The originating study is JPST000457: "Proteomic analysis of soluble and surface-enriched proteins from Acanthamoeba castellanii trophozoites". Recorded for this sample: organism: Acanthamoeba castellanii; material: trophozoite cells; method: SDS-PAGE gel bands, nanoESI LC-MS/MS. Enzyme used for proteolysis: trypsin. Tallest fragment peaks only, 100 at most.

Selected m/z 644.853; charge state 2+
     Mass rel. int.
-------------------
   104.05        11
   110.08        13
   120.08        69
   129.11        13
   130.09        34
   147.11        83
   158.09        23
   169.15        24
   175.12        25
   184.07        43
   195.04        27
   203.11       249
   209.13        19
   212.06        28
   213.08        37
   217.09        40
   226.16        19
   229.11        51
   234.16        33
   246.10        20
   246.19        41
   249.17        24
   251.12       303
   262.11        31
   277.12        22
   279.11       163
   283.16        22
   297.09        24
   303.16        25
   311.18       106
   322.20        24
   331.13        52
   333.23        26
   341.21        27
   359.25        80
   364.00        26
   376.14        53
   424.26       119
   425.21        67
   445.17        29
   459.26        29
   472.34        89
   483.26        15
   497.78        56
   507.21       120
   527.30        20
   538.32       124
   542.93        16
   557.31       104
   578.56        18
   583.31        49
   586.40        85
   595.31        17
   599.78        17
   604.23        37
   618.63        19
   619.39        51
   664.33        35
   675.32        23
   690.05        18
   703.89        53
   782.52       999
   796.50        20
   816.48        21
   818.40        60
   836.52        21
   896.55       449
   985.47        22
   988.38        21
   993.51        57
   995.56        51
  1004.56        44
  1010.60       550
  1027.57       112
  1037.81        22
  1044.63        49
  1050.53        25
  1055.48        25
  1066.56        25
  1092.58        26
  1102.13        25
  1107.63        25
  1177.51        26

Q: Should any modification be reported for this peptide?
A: No.

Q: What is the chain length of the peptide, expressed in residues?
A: Number of residues: 11.

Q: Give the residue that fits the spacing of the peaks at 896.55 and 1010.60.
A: The match is asparagine (N): gap 114.05, residue mass 114.04.

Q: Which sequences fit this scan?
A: {"FMNNPVNILVK": 0.95}

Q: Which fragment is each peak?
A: imm. F 120.08, y1+ 147.11, y2+ 246.19, a2+ 251.12, b2+ 279.11, int. NPV 311.18, b3-NH3+ 376.14, int. PVNI 424.26, b4+ 507.21, y5+ 586.40, y7+ 782.52, y8+ 896.55, y9+ 1010.60

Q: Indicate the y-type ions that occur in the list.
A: y1, y2, y5, y7, y8 and y9.